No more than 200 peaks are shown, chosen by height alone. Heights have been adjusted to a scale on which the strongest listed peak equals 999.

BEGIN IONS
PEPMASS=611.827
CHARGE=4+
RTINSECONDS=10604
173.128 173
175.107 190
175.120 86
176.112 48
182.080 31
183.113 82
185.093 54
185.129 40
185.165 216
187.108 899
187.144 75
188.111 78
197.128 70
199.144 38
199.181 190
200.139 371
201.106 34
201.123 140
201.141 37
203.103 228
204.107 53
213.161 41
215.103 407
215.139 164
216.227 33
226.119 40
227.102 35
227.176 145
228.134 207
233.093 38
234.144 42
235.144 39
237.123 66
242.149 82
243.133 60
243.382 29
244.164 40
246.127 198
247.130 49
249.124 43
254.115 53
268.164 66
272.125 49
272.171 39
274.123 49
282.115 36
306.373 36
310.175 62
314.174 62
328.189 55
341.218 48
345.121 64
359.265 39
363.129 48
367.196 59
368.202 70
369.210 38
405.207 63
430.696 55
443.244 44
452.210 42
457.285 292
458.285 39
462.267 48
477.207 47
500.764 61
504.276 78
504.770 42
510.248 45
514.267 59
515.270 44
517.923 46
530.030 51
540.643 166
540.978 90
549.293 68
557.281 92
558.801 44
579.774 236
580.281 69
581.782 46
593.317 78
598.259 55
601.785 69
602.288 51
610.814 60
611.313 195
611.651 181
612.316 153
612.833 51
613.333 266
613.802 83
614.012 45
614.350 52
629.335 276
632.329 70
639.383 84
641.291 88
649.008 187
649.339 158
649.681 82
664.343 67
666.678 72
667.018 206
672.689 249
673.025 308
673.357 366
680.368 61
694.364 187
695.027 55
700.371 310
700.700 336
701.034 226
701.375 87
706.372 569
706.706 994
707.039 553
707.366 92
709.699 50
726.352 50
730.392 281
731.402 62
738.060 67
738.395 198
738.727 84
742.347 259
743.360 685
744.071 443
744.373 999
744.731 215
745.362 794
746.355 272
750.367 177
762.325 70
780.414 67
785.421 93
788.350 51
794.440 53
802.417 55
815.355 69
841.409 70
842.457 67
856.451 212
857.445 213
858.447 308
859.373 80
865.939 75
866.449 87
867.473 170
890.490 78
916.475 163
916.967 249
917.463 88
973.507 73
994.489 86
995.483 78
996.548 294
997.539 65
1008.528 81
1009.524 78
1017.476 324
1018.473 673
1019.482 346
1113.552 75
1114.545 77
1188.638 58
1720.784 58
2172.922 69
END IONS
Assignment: DVITALTHRPWSLSHTGDGKPR (prob. 0.99)
PTMs: none
Calculated monoisotopic mass: 2443.2720 Da
Intensity explained: 30%
Protein: Glycerophosphodiester phosphodiesterase 1 (GDE1, Q9NZC3)
Location: 219-240
Protein's organism: Homo sapiens
Order taken from the database: D1-V2, H8-R9, P10-H15, G17-D18, G19-K20
Peak annotations: 175.120: y1, 187.108: a2, 188.111: a2 M+1, 215.103: b2, 272.171: y2, 310.175: b3-H2O, 328.189: b3, 457.285: y4, 458.285: y4 M+1, 504.276: b9^2, 530.030: y19^4, 629.335: y6, 649.008: y17^3, 649.339: y17^3 M+1, 672.689: y18^3, 673.025: y18^3 M+1, 673.357: y18^3 M+2, 680.368: b12-H2O^2, 706.372: y19^3, 706.706: y19^3 M+1, 707.039: y19^3 M+2, 730.392: y7, 731.402: y7 M+1, 744.071: y20^3, 780.414: b14-H2O^2, 857.445: y15-NH3^2, 865.939: y15^2, 916.475: y16^2, 994.489: b18^2, 1008.528: y18^2

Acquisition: Taxonomy: Homo sapiens. Sample conditions: material: peripheral blood mononuclear cell nuclear extract; treatment: none (nuclear proteome); extract: nuclear extract, FASP digest; method: label-free, SAX fractionation; fraction: SAX pH 8. Proteins were proteolysed with trypsin. Peptide fragmentation: HCD.